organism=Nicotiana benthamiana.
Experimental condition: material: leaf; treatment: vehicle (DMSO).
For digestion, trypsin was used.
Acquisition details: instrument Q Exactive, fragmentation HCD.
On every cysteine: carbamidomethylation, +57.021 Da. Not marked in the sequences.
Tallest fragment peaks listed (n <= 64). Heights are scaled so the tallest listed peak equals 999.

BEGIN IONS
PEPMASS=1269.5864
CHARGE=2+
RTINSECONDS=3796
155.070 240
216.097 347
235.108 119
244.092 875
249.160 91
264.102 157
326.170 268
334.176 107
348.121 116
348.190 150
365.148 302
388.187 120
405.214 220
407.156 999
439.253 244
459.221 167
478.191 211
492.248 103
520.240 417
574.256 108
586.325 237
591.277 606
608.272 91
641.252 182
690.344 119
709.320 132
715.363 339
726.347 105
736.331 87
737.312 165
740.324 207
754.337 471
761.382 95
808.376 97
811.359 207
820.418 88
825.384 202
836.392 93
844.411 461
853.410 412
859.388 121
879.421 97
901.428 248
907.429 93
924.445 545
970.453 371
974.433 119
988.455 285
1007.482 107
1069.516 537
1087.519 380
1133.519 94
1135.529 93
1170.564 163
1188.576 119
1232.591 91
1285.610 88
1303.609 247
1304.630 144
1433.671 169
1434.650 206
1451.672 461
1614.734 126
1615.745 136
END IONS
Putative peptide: DQYIAYVAYPLDLFEEGSVTNM, near certain, 99%
Modified residues: none | Molecular formula: C116H168N24O38S | Theoretical neutral mass: 2537.1672 Da | Error: -3.5 ppm | Bond coverage: 12 of 21 | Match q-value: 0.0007 | Peptide ends: one end was not made by the enzyme | Residues the ladder does not order: D1-Q2, P10-E15, G17-V19, N21-M22
Assignments: 264.102 y2 +NM | 365.148 y3 +T | 608.272 y6 +GSV | 737.312 y7 +E | 1451.672 y13 | 1614.734 y14 +Y | 244.092 b2 +DQ | 407.156 b3 +Y | 520.240 b4 +I | 591.277 b5 +A | 754.337 b6 +Y | 853.410 b7 +V | 924.445 b8 +A | 348.121 y3-NH3 | 1433.671 y13-H2O | 1434.650 y13-NH3 | 574.256 b5-NH3 | 736.331 b6-H2O | 216.097 a2 | 492.248 a4 | 726.347 a6 | 235.108 internal AY | 326.170 internal PLD | 334.176 internal AYV | 348.190 internal YIA | 405.214 internal QYI | 439.253 internal PLDL | 586.325 internal PLDLF | 715.363 internal PLDLFE | 1615.745 y14 M+1